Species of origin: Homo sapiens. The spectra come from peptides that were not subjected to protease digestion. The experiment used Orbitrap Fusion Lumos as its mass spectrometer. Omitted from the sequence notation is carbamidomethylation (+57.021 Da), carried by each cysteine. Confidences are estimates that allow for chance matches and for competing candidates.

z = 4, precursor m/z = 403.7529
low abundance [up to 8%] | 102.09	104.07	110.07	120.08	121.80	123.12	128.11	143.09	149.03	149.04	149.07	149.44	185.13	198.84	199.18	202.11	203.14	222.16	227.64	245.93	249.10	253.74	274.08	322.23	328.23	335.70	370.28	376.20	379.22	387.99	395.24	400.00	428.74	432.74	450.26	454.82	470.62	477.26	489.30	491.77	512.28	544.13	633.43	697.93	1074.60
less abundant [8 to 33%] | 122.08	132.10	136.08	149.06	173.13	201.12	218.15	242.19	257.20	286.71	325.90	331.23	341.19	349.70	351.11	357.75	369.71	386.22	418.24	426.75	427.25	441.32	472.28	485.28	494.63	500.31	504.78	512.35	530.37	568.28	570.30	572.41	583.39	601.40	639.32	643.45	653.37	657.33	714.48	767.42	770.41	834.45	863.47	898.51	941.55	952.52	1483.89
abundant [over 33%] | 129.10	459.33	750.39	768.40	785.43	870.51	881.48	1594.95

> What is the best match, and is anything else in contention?
KERNGLSLAALKKAL 99%

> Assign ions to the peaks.
y1 132.10, y2 203.14, y3 331.23, y4 459.33, y5 572.41, y5 2+ 286.71, y6 643.45, y6 2+ 322.23, y7 714.48, y7 2+ 357.75, y14 1483.89, b6 2+ 349.70, b8 898.51, b9 2+ 485.28, b13 3+ 470.62, y2-H2O 185.13, y4-H2O 441.32, b5-NH3 568.28, b6-NH3 2+ 341.19, b7-H2O 767.42, b7-NH3 768.40, b8-NH3 881.48, b9-NH3 952.52, b10-NH3 2+ 512.28, a8 870.51, KKA internal 328.23, LKK internal 370.28